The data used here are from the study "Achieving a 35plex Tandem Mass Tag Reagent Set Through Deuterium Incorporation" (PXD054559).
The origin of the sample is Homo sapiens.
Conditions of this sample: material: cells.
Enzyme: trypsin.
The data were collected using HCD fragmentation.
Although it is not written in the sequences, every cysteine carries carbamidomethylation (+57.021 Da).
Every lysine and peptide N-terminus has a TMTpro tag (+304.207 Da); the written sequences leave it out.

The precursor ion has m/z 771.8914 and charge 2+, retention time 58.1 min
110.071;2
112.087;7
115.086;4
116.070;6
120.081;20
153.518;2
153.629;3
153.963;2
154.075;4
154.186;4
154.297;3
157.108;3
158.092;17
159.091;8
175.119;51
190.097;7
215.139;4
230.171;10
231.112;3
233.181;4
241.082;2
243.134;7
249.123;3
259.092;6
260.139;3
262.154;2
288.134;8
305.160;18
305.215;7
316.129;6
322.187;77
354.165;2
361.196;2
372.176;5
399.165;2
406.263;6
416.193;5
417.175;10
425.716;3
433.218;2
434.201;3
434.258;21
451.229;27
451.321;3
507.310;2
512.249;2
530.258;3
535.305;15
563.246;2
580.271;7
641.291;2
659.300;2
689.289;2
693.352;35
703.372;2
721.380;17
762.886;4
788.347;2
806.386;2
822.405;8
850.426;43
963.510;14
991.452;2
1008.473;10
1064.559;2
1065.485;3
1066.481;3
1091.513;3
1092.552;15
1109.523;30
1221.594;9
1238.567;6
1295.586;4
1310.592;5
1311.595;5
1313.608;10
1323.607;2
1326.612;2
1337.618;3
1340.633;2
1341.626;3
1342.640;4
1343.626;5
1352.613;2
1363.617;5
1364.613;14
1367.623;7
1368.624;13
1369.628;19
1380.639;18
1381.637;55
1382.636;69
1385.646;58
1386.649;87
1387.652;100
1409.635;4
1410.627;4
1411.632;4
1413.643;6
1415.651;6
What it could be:
1. ETWELEEFR 99%
Mods: only the fixed ones; Molecular formula: C64[13C]7H104N14[15N]2O22; Monoisotopic mass: 1541.7687 Da; Share of listed intensity explained: 47%; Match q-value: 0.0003; Protein match: Ribosomal biogenesis protein LAS1L (LAS1L, Q9Y4W2); Measured neutral mass: 1541.768 Da; Residues the ladder does not order: none
What each peak is:
immonium R-17: 112.087
immonium F: 120.081
y1-18: 157.108
y1-17: 158.092
immonium W: 159.091
y1: 175.119
internal EL-28: 215.139
internal EE-18: 241.082
internal EL: 243.134
internal EE: 259.092
internal TW-28: 260.139
internal TW: 288.134
y2-17: 305.160
tag ion: 305.215
internal WE: 316.129
y2: 322.187
internal ELE-18: 354.165
internal ELE: 372.176
internal TWE-18: 399.165
a1: 406.263
internal TWE: 417.175
y3-18: 433.218
y3-17: 434.201
b1: 434.258
y3: 451.229
a2: 507.310
internal TWEL: 530.258
b2: 535.305
y4-17: 563.246
y4: 580.271
y5: 693.352
b3-18: 703.372
b3: 721.380
precursor-18^2: 762.886
y6: 822.405
b4: 850.426
b5: 963.510
y7-17: 991.452
y7: 1008.473
a6: 1064.559
y8-18: 1091.513
b6: 1092.552
y8: 1109.523
b7: 1221.594